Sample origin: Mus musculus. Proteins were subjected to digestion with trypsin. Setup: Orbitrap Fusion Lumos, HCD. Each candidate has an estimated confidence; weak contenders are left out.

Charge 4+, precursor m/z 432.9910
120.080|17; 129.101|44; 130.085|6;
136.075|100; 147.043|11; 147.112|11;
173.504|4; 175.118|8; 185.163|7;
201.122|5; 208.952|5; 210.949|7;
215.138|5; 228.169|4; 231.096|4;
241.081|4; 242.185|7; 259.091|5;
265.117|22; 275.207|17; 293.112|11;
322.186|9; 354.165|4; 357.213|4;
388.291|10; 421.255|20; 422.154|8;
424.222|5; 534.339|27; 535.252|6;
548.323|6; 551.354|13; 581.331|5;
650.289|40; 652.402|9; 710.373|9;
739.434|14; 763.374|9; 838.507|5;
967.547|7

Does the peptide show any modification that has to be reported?
Modifications to report: none.

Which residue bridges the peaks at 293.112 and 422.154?
The difference is 129.042, which corresponds to glutamate (E), residue mass 129.043.

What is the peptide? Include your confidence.
YEEIVKEVSTYIKK (confidence 99%)

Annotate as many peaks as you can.
147.112 y1
275.207 y2
388.291 y3
551.354 y4
652.402 y5
739.434 y6
838.507 y7
967.547 y8
548.323 y9++
293.112 b2
422.154 b3
129.101 y1-H2O
130.085 y1-NH3
265.117 a2
228.169 int VK
231.096 int EE-CO
241.081 int EE-H2O
242.185 int IK
259.091 int EE
357.213 int VKE
136.075 Y immonium

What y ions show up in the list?
y1, y2, y3, y4, y5, y6, y7, y8 and y9.

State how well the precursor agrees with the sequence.
By calculation the m/z is 432.9909, which means an error of +0.2 ppm.

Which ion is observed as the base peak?
That's Y immonium at m/z 136.075, in other words the immonium ion of tyrosine.